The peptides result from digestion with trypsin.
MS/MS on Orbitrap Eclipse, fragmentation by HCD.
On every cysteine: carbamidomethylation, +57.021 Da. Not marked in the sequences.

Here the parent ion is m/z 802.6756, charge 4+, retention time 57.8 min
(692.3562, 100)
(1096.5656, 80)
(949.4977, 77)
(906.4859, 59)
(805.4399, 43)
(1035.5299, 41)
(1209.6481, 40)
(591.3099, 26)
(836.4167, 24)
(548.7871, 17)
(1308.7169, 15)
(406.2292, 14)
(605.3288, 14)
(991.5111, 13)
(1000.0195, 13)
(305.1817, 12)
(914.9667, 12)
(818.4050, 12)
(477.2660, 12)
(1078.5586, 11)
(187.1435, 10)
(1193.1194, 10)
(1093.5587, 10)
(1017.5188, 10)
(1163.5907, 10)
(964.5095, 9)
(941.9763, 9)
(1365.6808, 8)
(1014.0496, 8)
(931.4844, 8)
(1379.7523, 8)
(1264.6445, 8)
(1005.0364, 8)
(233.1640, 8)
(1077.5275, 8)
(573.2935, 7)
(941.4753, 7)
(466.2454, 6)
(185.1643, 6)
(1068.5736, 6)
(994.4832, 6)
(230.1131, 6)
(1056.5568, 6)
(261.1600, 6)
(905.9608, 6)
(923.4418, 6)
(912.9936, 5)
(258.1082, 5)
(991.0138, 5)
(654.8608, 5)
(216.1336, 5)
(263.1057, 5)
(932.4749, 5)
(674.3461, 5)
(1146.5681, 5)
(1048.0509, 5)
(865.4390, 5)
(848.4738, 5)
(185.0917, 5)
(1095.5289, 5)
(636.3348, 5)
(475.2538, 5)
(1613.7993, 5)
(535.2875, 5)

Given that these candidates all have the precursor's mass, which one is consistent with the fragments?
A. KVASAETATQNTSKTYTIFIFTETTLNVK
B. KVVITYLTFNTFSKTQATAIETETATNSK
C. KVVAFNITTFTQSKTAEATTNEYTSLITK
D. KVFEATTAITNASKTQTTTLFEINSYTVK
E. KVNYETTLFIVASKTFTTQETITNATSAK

E, that is, KVNYETTLFIVASKTFTTQETITNATSAK. Tally of matched b and y ions: 2 for A, 2 for B, 1 for C, 0 for D and 26 for E.

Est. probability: 0.99
What each peak is:
305.1817 y3
406.2292 y4
477.2660 y5
591.3099 y6
692.3562 y7
805.4399 y8
906.4859 y9
1035.5299 y10
1163.5907 y11
1264.6445 y12
1365.6808 y13
1613.7993 y15
914.9667 y17++
1000.0195 y19++
1056.5568 y20++
836.4167 b7
949.4977 b8
475.2538 b8++
1096.5656 b9
548.7871 b9++
1209.6481 b10
605.3288 b10++
1308.7169 b11
654.8608 b11++
1379.7523 b12
848.4738 b15++
573.2935 y6-H2O
674.3461 y7-H2O
1017.5188 y10-H2O
1146.5681 y11-NH3
905.9608 y17-H2O++
941.4753 y18-H2O++
941.9763 y18-NH3++
991.0138 y19-H2O++
991.5111 y19-NH3++
1048.0509 y20-NH3++
818.4050 b7-H2O
931.4844 b8-H2O
932.4749 b8-NH3
466.2454 b8-H2O++
1078.5586 b9-H2O
912.9936 b16-H2O++
1014.0496 b18-H2O++
1193.1194 b21-H2O++
1068.5736 a9
216.1336 internal-SK
230.1131 internal-TQ
233.1640 internal-LF-CO
258.1082 internal-QE
261.1600 internal-LF